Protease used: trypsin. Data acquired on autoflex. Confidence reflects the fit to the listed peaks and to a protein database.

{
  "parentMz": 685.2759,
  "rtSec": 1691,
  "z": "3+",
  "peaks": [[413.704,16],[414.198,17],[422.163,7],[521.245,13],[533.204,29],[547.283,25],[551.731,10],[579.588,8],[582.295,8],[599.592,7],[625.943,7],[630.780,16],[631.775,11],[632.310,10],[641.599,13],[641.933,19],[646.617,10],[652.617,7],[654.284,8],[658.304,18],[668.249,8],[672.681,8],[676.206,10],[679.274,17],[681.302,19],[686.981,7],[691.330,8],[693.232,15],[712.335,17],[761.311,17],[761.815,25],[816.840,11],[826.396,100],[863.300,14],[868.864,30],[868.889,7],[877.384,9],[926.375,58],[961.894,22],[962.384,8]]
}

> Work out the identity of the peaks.
* 413.70 = y(7)^2
* 521.25 = y(4)
* 533.20 = b(5)
* 547.28 = y(10)^2
* 630.78 = y(11)^2
* 632.31 = y(12)-H3PO4^2
* 641.60 = y(17)^3
* 641.93 = y(17)^3 13C
* 652.62 = precursor-H3PO4^3
* 658.30 = y(5)
* 676.21 = b(6)-NH3
* 679.27 = precursor-H2O^3
* 681.30 = y(12)^2
* 693.23 = b(6)
* 712.34 = y(13)-H3PO4^2
* 761.31 = y(13)^2
* 761.82 = y(13)^2 13C
* 816.84 = y(14)-NH3^2
* 826.40 = y(7)
* 863.30 = b(8)-H3PO4
* 868.86 = y(15)^2
* 877.38 = y(16)-H3PO4^2
* 926.38 = y(16)^2
* 961.89 = y(17)^2

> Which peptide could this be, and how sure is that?
1. MADSQC(cam)TS(ph)PGIPAHMQSR (0.95)